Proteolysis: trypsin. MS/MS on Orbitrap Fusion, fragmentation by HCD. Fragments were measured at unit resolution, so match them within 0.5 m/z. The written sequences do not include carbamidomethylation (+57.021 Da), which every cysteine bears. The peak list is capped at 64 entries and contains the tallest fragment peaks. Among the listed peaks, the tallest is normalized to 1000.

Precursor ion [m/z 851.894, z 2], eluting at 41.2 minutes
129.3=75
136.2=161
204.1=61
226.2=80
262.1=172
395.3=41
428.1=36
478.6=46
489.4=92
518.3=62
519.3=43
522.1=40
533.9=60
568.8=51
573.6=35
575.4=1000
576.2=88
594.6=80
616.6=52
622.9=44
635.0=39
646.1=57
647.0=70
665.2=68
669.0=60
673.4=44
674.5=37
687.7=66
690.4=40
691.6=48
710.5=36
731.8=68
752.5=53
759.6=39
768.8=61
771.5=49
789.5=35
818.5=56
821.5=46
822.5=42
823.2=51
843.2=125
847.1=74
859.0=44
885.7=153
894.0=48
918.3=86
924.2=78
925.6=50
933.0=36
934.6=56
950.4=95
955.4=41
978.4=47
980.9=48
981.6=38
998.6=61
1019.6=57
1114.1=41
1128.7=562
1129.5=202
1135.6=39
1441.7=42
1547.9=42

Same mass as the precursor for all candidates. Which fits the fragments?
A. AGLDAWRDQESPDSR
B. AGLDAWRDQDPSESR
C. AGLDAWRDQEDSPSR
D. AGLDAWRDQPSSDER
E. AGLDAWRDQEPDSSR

Answer B: AGLDAWRDQDPSESR. How many b and y ions match? 10 for A, 13 for B, 10 for C, 8 for D and 10 for E.

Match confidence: firm, 99%
Peak identities:
| m/z | ion |
|---|---|
| 262.1 | y2 |
| 575.4 | y5 |
| 690.4 | y6 |
| 818.5 | y7 |
| 129.3 | b2 |
| 885.7 | b8 |
| 1128.7 | b10 |
| 1441.7 | b13 |
| 673.4 | y6-NH3 |
| 752.5 | b7-H2O |
| 843.2 | precursor-H2O(2+) |
| 1129.5 | b10 iso1 |